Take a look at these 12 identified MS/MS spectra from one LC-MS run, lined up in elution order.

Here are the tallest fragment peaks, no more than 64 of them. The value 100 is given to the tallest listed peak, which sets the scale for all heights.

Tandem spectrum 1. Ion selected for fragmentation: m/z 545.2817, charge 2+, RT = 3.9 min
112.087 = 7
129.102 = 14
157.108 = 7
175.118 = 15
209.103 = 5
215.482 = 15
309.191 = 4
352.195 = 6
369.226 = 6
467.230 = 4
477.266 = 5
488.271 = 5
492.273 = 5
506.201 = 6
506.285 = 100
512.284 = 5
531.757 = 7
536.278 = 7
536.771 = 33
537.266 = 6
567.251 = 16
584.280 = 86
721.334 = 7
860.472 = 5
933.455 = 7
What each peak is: 112.087 is imm(R-NH3), 157.108 is y_1-H2O+, 175.118 is y_1+, 352.195 is y_3-NH3+, 369.226 is y_3+, 467.230 is y_9++, 488.271 is y_4-H2O+, 506.285 is y_4+, 536.278 is p-H2O++, 536.771 is p-NH3++, 567.251 is b_6-NH3+, 584.280 is b_6+, 721.334 is b_7+, 933.455 is y_9+
Shortlist:
1. RPGTGDHPPR, probability 90%
Mods: none
Intensity explained: 80%
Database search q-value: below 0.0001
Neutral mass: 1088.549 Da

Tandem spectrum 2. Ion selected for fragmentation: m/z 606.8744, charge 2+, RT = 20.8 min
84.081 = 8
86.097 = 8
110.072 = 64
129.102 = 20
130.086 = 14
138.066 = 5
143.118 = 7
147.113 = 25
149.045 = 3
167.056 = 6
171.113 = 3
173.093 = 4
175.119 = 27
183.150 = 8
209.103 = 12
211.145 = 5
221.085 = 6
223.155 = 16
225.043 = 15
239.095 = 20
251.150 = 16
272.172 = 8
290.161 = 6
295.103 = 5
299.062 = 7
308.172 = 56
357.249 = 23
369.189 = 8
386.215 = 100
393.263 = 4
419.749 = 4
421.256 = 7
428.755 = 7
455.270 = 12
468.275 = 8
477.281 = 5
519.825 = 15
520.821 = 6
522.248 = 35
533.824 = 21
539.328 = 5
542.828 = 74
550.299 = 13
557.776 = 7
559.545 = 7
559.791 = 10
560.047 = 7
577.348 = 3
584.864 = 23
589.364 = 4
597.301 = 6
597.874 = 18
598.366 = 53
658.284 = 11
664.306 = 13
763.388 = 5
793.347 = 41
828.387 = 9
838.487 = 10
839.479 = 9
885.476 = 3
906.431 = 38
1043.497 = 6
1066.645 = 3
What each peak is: 84.081 is imm(K-NH3), 86.097 is imm(L/I), 129.102 is y_1-H2O+, 130.086 is y_1-NH3+, 147.113 is y_1+, 357.249 is y_3+, 419.749 is b_7-H2O++, 428.755 is b_7++, 468.275 is b_8-H2O++, 477.281 is b_8++, 519.825 is y_9-H2O++, 533.824 is b_9++, 597.874 is p-H2O++, 598.366 is p-NH3++, 838.487 is b_7-H2O+, 839.479 is b_7-NH3+, 1066.645 is b_9+
Shortlist:
1. RRVELTTPIK, probability 90%
Mods: none
Intensity explained: 25%
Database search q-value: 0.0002
Neutral mass: 1211.734 Da
Another precursor seems to contribute: VAHIEYDPNR [z=2] - 171.113 is b_2+, 175.119 is y_1+, 308.172 is b_3+, 386.215 is y_3+, 421.256 is b_4+, 550.299 is b_5+, 664.306 is y_5+, 793.347 is y_6+, 828.387 is b_7+, 906.431 is y_7+, 1043.497 is y_8+

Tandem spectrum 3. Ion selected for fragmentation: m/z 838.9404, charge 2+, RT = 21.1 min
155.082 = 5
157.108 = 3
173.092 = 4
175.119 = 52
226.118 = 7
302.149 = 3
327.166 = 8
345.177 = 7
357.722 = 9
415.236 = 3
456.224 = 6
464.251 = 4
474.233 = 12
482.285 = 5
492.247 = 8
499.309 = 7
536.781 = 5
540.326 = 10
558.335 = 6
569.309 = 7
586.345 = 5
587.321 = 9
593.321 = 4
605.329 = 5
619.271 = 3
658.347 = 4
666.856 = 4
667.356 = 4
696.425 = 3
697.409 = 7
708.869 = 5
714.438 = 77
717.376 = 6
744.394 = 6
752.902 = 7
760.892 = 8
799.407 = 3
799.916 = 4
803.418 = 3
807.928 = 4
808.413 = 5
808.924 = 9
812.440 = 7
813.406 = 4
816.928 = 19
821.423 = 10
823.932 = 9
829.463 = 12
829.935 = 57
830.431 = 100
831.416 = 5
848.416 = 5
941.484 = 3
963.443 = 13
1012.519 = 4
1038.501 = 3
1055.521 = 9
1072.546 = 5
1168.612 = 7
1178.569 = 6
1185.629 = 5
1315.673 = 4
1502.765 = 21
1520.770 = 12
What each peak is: 155.082 is b_2-H2O+, 157.108 is y_1-H2O+, 173.092 is b_2+, 175.119 is y_1+, 226.118 is b_3-H2O+, 327.166 is b_4-H2O+, 345.177 is b_4+, 415.236 is y_7++, 464.251 is a_5+, 474.233 is b_5-H2O+, 482.285 is y_4-NH3+, 492.247 is b_5+, 499.309 is y_4+, 536.781 is y_9++, 569.309 is y_5-NH3+, 586.345 is y_5+, 587.321 is b_6-H2O+, 593.321 is y_10++, 605.329 is b_6+, 658.347 is y_11-NH3++, 666.856 is y_11++, 667.356 is y_11++ isotope, 696.425 is y_6-H2O+, 697.409 is y_6-NH3+, 708.869 is y_12-NH3++, 714.438 is y_6+, 717.376 is y_12++, 744.394 is y_13-NH3++, 752.902 is y_13++, 803.418 is y_14++, 812.440 is y_7-NH3+, 829.463 is y_7+, 829.935 is p-H2O++, 830.431 is p-NH3++, 848.416 is b_8+, 941.484 is y_8-NH3+, 963.443 is b_9+, 1055.521 is y_9-NH3+, 1072.546 is y_9+, 1168.612 is y_10-NH3+, 1178.569 is b_11+, 1185.629 is y_10+, 1315.673 is y_11-NH3+, 1502.765 is b_14+
Shortlist:
1. ATATFLNEDKSPARR, probability 99%
Mods: none
Intensity explained: 80%
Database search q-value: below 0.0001
Neutral mass: 1675.866 Da

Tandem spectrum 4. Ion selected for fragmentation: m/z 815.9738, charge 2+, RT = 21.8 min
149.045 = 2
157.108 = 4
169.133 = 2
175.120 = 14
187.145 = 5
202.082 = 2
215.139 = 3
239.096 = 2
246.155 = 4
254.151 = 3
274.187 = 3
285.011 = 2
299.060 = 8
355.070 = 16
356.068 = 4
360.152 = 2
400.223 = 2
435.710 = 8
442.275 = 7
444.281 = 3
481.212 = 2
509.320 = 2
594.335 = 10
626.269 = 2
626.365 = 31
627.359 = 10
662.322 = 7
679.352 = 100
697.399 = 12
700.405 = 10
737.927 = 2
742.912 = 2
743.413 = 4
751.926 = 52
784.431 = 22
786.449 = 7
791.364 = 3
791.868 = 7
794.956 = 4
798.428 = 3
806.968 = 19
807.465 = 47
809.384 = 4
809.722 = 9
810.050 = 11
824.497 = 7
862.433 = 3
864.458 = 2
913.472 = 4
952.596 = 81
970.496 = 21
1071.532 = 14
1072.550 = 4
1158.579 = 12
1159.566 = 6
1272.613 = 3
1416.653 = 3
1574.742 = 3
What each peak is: 254.151 is internal PVG, 444.281 is y_4+, 509.320 is internal PALAR, 594.335 is b_12++, 662.322 is b_7-NH3+, 679.352 is b_7+, 737.927 is y_15++, 742.912 is b_15++, 743.413 is b_15++ isotope, 806.968 is p-H2O++, 807.465 is p-NH3++, 952.596 is y_9+
Shortlist:
1. RPVGGPDPALARPVTK, probability 90%
Mods: none
Intensity explained: 43%
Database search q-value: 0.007
Neutral mass: 1629.933 Da

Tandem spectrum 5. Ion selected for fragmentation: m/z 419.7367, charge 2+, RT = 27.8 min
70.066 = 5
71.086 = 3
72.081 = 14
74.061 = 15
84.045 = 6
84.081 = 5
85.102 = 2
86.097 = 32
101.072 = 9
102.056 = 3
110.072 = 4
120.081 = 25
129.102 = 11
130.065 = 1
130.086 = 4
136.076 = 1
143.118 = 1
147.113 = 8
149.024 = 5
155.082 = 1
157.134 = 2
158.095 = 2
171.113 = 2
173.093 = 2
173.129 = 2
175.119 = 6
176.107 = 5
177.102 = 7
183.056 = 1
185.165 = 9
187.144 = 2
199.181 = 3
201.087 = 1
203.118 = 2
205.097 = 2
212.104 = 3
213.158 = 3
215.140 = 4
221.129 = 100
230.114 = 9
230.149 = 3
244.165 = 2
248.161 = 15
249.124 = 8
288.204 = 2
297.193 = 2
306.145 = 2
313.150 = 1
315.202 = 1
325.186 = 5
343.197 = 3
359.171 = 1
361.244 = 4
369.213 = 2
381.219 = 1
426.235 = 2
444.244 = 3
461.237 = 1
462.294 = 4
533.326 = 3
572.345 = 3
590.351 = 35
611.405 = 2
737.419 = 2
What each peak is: 74.061 is a_1+, 84.081 is imm(K-NH3), 86.097 is imm(L/I), 120.081 is imm(F), 129.102 is y_1-H2O+, 130.086 is y_1-NH3+, 147.113 is y_1+, 155.082 is internal AT-H2O, 173.093 is internal AT, 177.102 is internal FG-CO, 187.144 is internal TL-CO, 205.097 is internal FG, 212.104 is internal GAT-H2O, 215.140 is internal TL, 221.129 is a_2+, 230.114 is internal GAT, 230.149 is y_2-H2O+, 248.161 is y_2+, 249.124 is b_2+, 306.145 is b_3+, 343.197 is internal GATL, 359.171 is b_4-H2O+, 361.244 is y_3+, 369.213 is y_7++, 462.294 is y_4+, 533.326 is y_5+, 572.345 is y_6-H2O+, 590.351 is y_6+, 737.419 is y_7+
Shortlist:
1. TFGATLTK, probability 99%
Mods: none
Intensity explained: 73%
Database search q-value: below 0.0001
Neutral mass: 837.459 Da

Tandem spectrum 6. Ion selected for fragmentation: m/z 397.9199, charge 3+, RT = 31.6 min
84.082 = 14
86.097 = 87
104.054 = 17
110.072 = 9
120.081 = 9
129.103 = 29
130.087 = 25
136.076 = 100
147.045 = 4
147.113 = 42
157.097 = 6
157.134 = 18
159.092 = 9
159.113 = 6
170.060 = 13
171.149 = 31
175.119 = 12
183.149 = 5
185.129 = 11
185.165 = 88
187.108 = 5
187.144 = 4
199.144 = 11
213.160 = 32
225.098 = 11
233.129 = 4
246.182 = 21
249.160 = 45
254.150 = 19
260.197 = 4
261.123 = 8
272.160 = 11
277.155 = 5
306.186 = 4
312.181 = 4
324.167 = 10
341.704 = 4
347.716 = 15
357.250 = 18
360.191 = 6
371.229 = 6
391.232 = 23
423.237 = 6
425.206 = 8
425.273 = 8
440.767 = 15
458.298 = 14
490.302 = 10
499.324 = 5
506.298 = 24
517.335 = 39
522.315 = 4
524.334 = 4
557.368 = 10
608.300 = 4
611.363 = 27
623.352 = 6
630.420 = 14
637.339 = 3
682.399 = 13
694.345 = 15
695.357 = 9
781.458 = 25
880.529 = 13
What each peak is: 84.082 is imm(K-NH3), 86.097 is imm(L/I), 110.072 is imm(H), 129.103 is y_1-H2O+, 130.087 is y_1-NH3+, 147.113 is y_1+, 185.165 is a_2+, 213.160 is b_2+, 260.197 is y_2+, 324.167 is internal VSH, 347.716 is y_6++, 357.250 is y_3+, 391.232 is y_7++, 423.237 is internal VVSH, 440.767 is y_8++, 458.298 is y_4+, 490.302 is y_9++, 557.368 is y_5+, 781.458 is y_7+, 880.529 is y_8+
Shortlist:
1. VLVVSHVTPIK, probability 99%
Mods: none
Intensity explained: 45%
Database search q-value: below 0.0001
Neutral mass: 1190.738 Da

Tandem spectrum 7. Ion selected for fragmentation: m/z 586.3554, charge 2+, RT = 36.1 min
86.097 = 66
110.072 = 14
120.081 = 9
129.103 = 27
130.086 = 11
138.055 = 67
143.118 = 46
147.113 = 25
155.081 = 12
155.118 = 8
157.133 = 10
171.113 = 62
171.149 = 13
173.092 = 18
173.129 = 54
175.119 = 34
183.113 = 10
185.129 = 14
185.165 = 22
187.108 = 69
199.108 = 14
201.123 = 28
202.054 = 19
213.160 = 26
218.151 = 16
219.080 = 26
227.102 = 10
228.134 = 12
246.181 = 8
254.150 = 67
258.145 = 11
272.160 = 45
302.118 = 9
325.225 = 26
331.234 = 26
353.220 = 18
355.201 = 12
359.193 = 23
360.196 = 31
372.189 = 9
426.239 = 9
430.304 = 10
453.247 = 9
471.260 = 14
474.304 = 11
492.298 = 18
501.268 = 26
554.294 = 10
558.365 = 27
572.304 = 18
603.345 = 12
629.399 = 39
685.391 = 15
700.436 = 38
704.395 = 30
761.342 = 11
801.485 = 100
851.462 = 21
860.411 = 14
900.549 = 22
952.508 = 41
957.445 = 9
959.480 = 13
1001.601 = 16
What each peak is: 86.097 is imm(L/I), 129.103 is y_1-H2O+, 130.086 is y_1-NH3+, 143.118 is a_2+, 147.113 is y_1+, 155.081 is internal AT-H2O, 157.133 is internal LA-CO, 171.113 is b_2+, 173.092 is internal AT, 185.129 is internal LA, 185.165 is internal VL-CO, 201.123 is y_2-NH3+, 213.160 is internal VL, 218.151 is y_2+, 228.134 is internal GAV, 254.150 is b_3-H2O+, 272.160 is b_3+, 331.234 is y_3+, 353.220 is b_4-H2O+, 430.304 is y_4+, 492.298 is y_11-H2O++, 558.365 is y_6+, 629.399 is y_7+, 700.436 is y_8+, 801.485 is y_9+, 900.549 is y_10+, 1001.601 is y_11+
Shortlist:
1. VATVTAAGAVLAK, probability 99%
Mods: none
Intensity explained: 53%
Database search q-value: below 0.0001
Neutral mass: 1170.696 Da

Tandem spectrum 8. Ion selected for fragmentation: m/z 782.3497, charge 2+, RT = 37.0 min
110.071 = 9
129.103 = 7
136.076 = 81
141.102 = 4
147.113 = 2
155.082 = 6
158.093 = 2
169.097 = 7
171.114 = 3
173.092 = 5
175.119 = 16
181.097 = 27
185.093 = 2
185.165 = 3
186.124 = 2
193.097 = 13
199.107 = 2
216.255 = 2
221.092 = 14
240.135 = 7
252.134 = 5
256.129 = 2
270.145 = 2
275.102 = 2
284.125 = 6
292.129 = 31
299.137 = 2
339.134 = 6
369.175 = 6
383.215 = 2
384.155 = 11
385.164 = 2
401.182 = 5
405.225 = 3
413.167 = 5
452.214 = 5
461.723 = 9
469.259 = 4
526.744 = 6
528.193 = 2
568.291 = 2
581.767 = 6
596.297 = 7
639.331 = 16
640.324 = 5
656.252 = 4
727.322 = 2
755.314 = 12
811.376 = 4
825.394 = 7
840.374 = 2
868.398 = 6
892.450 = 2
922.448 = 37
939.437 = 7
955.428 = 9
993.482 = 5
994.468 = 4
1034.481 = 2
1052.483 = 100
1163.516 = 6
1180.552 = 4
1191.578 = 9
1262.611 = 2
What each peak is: 136.076 is imm(Y), 158.093 is y_1-NH3+, 175.119 is y_1+, 185.093 is internal PS, 193.097 is a_2+, 221.092 is b_2+, 292.129 is internal YQ, 299.137 is internal PSGG, 384.155 is b_3+, 405.225 is y_3+, 526.744 is y_10++, 568.291 is y_4+, 581.767 is y_11-H2O++, 639.331 is y_5+, 811.376 is y_7+, 868.398 is y_8+, 955.428 is y_9+, 1034.481 is y_10-H2O+, 1052.483 is y_10+, 1163.516 is y_11-NH3+, 1180.552 is y_11+
Shortlist:
1. GYYQPSGGDAYVMR, probability 99%
Mods: none
Intensity explained: 57%
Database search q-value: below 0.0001
Neutral mass: 1562.685 Da

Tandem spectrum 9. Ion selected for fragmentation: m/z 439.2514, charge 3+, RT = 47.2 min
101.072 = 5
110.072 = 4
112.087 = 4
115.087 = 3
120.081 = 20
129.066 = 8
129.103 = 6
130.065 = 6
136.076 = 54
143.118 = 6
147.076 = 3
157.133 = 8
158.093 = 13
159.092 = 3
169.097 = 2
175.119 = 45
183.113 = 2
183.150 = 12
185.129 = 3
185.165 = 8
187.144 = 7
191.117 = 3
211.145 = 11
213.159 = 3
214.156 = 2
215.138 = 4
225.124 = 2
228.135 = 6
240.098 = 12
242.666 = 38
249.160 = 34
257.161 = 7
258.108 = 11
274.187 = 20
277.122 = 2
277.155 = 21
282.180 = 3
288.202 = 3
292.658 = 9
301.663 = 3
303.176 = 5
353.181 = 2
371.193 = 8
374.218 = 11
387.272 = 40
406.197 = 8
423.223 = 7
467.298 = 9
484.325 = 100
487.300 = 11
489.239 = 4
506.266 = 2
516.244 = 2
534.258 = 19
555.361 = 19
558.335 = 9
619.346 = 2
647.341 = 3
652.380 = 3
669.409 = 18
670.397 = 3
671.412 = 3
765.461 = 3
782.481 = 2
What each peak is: 101.072 is imm(Q), 112.087 is imm(R-NH3), 136.076 is imm(Y), 158.093 is y_1-NH3+, 169.097 is internal AP, 175.119 is y_1+, 183.150 is internal PL-CO, 185.165 is internal LV-CO, 211.145 is internal PL, 213.159 is internal LV, 228.135 is internal LN, 240.098 is internal EQ-H2O, 242.666 is y_4++, 249.160 is a_2+, 257.161 is y_2-NH3+, 258.108 is internal EQ, 274.187 is y_2+, 277.155 is b_2+, 282.180 is internal APL, 353.181 is internal LEQ-H2O, 371.193 is internal LEQ, 387.272 is y_3+, 406.197 is b_3+, 467.298 is y_4-NH3+, 484.325 is y_4+, 516.244 is b_4-H2O+, 534.258 is b_4+, 555.361 is y_5+, 619.346 is a_5+, 647.341 is b_5+, 652.380 is y_6-NH3+, 669.409 is y_6+, 765.461 is y_7-NH3+
Shortlist:
1. YLEQLNAPLVR, probability 99%
Mods: none
Intensity explained: 77%
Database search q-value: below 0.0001
Neutral mass: 1314.732 Da

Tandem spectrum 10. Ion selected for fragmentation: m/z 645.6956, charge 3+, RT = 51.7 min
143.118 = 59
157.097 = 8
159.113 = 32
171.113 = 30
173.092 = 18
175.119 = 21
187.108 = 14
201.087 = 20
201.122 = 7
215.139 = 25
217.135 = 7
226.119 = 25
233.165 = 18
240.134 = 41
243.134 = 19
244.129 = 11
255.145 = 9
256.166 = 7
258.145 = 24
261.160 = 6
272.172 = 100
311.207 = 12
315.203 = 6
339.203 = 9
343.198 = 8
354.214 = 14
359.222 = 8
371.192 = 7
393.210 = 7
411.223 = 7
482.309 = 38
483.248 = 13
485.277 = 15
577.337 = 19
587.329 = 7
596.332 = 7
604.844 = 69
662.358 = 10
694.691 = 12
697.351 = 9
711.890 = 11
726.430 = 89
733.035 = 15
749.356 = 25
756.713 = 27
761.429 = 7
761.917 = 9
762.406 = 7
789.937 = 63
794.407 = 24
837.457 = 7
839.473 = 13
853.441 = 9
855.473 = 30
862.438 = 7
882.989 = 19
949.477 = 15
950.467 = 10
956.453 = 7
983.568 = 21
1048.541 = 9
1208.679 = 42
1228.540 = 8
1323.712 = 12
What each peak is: 143.118 is a_2+, 157.097 is internal VG, 159.113 is internal SV-CO, 171.113 is b_2+, 175.119 is y_1+, 187.108 is internal SV, 201.122 is internal LS, 226.119 is internal PQ, 240.134 is b_3-H2O+, 244.129 is internal SVG, 255.145 is y_2-NH3+, 256.166 is internal VGV, 258.145 is b_3+, 272.172 is y_2+, 339.203 is b_4-H2O+, 343.198 is internal SVGV, 354.214 is internal PQK, 371.192 is internal GVVD, 411.223 is internal VVDP, 482.309 is y_4+, 604.844 is y_10++, 662.358 is y_11++, 711.890 is y_12++, 726.430 is y_6+, 761.429 is y_13++, 789.937 is y_14++, 837.457 is y_7-H2O+, 839.473 is y_15++, 855.473 is y_7+, 882.989 is y_16++, 983.568 is y_8+, 1208.679 is y_10+, 1323.712 is y_11+
Shortlist:
1. GLSVGVVDPQKEPFPLPR, probability 99%
Mods: none
Intensity explained: 68%
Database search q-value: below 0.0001
Neutral mass: 1934.065 Da

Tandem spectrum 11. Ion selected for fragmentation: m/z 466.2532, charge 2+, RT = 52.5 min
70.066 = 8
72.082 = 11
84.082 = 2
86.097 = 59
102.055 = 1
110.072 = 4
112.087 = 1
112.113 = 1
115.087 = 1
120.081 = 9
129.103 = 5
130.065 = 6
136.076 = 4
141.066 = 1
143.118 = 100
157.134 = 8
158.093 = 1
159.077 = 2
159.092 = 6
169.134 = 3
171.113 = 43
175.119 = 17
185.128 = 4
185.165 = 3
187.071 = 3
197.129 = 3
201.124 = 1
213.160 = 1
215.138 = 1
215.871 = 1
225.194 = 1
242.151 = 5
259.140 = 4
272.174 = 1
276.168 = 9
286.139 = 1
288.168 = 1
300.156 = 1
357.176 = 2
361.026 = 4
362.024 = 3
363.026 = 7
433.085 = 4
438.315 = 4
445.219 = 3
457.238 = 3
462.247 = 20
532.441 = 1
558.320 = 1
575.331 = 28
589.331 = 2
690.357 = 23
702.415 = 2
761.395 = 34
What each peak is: 86.097 is imm(L/I), 112.087 is imm(R-NH3), 143.118 is a_2+, 157.134 is internal LA-CO, 158.093 is y_1-NH3+, 159.077 is internal AD-CO, 159.092 is imm(W), 171.113 is b_2+, 175.119 is y_1+, 185.128 is internal LA, 187.071 is internal AD, 242.151 is b_3+, 259.140 is y_2-NH3+, 276.168 is y_2+, 288.168 is y_4++, 300.156 is internal LAD, 357.176 is b_4+, 445.219 is y_3-NH3+, 462.247 is y_3+, 575.331 is y_4+, 690.357 is y_5+, 761.395 is y_6+
Shortlist:
1. GLADLWTR, probability 99%
Mods: none
Intensity explained: 79%
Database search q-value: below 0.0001
Neutral mass: 930.492 Da

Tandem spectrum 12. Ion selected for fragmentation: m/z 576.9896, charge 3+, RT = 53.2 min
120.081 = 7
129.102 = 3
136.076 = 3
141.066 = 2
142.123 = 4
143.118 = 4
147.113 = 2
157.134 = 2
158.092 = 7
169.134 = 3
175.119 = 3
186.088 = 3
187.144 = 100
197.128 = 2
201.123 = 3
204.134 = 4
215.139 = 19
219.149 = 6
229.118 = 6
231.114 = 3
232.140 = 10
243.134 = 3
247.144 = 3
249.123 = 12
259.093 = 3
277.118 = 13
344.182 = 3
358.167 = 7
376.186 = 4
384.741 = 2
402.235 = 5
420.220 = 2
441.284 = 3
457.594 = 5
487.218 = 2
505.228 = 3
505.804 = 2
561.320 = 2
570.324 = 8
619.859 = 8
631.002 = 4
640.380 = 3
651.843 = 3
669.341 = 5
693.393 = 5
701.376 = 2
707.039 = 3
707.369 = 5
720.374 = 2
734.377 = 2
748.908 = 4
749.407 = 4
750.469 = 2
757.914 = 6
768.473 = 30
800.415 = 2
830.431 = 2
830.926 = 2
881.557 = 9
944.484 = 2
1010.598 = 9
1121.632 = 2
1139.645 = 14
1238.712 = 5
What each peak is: 120.081 is imm(F), 129.102 is y_1-H2O+, 147.113 is y_1+, 187.144 is a_2+, 197.128 is b_2-H2O+, 201.123 is internal VE-CO, 204.134 is y_2+, 215.139 is b_2+, 219.149 is internal FV-CO, 229.118 is internal VE, 243.134 is internal IE, 247.144 is internal FV, 249.123 is internal EF-CO, 259.093 is internal EE, 277.118 is internal EF, 344.182 is b_3+, 376.186 is internal EFV, 384.741 is y_7++, 402.235 is y_4+, 441.284 is y_8++, 505.228 is internal EFVE, 505.804 is y_9++, 561.320 is y_10-H2O++, 570.324 is y_10++, 619.859 is y_11++, 693.393 is y_12++, 748.908 is y_13-H2O++, 749.407 is y_13-NH3++, 750.469 is y_7-H2O+, 757.914 is y_13++, 768.473 is y_7+, 881.557 is y_8+, 1010.598 is y_9+, 1121.632 is y_10-H2O+, 1139.645 is y_10+, 1238.712 is y_11+
Shortlist:
1. TIEFVEELPRLPTGK, probability 99%
Mods: none
Intensity explained: 77%
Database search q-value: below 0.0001
Neutral mass: 1727.947 Da

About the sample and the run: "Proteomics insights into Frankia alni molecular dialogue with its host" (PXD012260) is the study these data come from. Sample source (organism): Frankia alni ACN14a. Recorded for this sample: strain: ACN14a. Protease used: trypsin. For these measurements the instrument was Q Exactive.